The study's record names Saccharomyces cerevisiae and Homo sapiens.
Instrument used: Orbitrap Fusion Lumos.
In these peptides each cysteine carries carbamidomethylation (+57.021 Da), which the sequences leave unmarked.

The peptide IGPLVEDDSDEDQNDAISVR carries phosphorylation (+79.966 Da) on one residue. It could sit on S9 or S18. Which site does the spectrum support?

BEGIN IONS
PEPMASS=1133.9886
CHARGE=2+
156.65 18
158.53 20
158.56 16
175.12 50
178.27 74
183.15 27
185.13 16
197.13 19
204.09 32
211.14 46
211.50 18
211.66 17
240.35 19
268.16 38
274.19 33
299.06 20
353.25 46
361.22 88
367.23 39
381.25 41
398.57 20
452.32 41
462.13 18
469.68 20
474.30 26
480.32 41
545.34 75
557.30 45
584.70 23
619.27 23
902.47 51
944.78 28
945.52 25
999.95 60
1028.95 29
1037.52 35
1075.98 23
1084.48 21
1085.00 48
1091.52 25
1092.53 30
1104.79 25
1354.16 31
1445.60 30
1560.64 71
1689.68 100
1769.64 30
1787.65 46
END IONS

The location is S9: IGPLVEDDS[+79.9663]DEDQNDAISVR. The assignment to S9 agrees with y3 at 361.22, y5 at 545.34 and y8 at 902.47, while the assignment to S18 does not.

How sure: near certain
Peak annotations:
  175.12 y1
  274.19 y2
  361.22 y3
  474.30 y4
  545.34 y5
  902.47 y8
  1787.65 y15
  268.16 b3
  381.25 b4
  480.32 b5
  1445.60 y13-H3PO4
  1560.64 y14-H3PO4
  1689.68 y15-H3PO4
  1769.64 y15-H2O
  999.95 y18-H3PO4++
  353.25 a4
  452.32 a5
  1085.00 precursor-H3PO4++
  183.15 internal PL-CO
  185.13 internal AI
  211.14 internal PL
  367.23 internal GPLV